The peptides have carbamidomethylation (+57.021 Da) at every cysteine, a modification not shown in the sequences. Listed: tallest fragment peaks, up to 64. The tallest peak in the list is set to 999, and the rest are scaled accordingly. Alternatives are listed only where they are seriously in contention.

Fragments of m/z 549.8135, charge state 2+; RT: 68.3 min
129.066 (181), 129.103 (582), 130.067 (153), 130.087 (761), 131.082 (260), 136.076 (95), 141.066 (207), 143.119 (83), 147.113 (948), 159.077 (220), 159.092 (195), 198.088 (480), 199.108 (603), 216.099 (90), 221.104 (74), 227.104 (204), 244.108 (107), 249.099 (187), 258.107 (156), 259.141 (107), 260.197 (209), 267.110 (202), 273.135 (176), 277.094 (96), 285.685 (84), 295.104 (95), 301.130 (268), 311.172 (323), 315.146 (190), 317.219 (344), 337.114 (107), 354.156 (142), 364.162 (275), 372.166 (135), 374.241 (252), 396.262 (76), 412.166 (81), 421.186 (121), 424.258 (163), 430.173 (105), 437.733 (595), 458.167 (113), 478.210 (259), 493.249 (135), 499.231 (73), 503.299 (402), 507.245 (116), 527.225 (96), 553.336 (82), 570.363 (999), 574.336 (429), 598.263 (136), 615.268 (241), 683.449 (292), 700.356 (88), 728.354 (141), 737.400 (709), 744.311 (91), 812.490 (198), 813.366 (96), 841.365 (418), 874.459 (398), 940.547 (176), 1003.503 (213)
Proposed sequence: GTGAELPVNLK
Estimated confidence: almost certain
Other candidates: -
Modifications: none; Elemental formula: C48H83N13O16; Precursor error: +4.0 ppm; Explained intensity: 41%; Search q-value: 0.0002; Taxon: Bombyx mori; Measured neutral mass: 1097.612 Da
Peak annotations:
mz,ion
129.103,y1-H2O
130.087,y1-NH3
131.082,a2
141.066,b2-H2O
147.113,y1
159.077,b2
198.088,b3-H2O
216.099,b3
258.107,internal GAE
260.197,y2
285.685,y5²⁺
311.172,internal PVN
374.241,y3
424.258,internal LPVN
553.336,y5-NH3
570.363,y5
683.449,y6
812.490,y7
940.547,y9

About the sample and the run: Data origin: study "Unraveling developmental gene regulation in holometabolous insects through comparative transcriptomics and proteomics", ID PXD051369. Sample from Bombyx mori. Protease used: trypsin. The instrument in this experiment was Orbitrap Exploris 480; ions were fragmented by HCD.